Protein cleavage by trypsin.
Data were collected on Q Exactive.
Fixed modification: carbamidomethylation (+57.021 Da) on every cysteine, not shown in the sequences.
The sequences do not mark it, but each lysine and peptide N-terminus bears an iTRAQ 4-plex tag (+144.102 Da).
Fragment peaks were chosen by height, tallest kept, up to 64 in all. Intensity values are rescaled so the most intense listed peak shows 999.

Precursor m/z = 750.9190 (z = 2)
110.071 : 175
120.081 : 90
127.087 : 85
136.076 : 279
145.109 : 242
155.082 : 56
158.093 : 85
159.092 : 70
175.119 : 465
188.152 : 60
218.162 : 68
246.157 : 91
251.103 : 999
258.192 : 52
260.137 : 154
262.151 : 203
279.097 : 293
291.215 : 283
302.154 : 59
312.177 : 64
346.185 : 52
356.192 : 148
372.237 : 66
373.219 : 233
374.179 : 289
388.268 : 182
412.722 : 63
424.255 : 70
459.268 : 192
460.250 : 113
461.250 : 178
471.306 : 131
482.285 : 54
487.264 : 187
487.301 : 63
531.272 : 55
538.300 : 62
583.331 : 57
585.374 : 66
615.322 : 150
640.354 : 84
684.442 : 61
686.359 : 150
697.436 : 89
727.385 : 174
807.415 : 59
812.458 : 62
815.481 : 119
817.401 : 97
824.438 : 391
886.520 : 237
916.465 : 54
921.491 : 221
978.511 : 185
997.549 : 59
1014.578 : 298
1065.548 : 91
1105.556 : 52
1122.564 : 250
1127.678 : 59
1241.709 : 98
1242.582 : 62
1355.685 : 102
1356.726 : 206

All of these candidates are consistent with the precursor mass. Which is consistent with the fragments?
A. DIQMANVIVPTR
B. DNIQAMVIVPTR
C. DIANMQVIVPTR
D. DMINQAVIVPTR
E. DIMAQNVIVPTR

Option B, DNIQAMVIVPTR.

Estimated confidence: 99%
Peak annotations:
whole tag 145.109
y1-NH3 158.093
y1 175.119
b1 260.137
int. AMV 302.154
a2 346.185
y3-NH3 356.192
y3 373.219
b2 374.179
a3 459.268
b3 487.264
y5 585.374
b4 615.322
y6 684.442
b5 686.359
y7 815.481
b6 817.401
y8 886.520
b7 916.465
y9-NH3 997.549
y9 1014.578
y11 1241.709